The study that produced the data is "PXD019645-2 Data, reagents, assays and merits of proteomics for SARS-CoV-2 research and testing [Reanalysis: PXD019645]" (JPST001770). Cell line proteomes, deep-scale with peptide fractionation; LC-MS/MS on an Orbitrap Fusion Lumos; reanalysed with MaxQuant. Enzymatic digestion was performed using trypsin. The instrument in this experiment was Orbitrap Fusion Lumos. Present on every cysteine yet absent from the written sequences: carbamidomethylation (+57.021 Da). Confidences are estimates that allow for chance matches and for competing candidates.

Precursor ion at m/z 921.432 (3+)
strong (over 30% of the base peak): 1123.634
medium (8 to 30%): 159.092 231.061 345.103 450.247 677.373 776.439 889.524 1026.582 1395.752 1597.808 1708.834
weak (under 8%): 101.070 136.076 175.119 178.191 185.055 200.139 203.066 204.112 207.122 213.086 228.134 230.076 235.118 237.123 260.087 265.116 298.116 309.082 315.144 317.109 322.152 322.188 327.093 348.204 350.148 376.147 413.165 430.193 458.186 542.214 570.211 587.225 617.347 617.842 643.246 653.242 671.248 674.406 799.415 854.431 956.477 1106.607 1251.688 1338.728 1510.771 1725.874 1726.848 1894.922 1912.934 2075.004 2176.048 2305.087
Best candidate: DDNLETYWQSDGSQPHLVNIQFR (prob. 50%); or DDNLETYWQSDGSQPHLVNLQFR (prob. 50%)
Precursor neutral mass: 2761.274 Da
Annotation for the leading candidate:
  101.070 immonium Q
  136.076 immonium Y
  159.092 immonium W
  175.119 y1
  200.139 internal NL-CO
  203.066 a2
  207.122 internal PH-CO
  228.134 internal NL
  230.076 internal DN
  231.061 b2
  235.118 internal PH
  237.123 internal TY-CO
  260.087 internal SDG
  265.116 internal TY
  315.144 internal WQ
  317.109 a3
  322.152 internal YW-CO
  322.188 y2
  327.093 b3-H2O
  345.103 b3
  348.204 internal PHL
  350.148 internal YW
  430.193 a4
  450.247 y3
  458.186 b4
  570.211 b5-NH3
  587.225 b5
  617.842 y10-NH3 2+
  671.248 b6-NH3
  677.373 y5
  776.439 y6
  799.415 y14 2+
  854.431 y15-H2O 2+
  889.524 y7
  956.477 y16 2+
  1026.582 y8
  1106.607 y9-NH3
  1123.634 y9
  1251.688 y10
  1338.728 y11
  1395.752 y12
  1510.771 y13
  1597.808 y14
  1708.834 y15-NH3
  1725.874 y15
  1894.922 y16-NH3
  2075.004 y17
  2176.048 y18
  2305.087 y19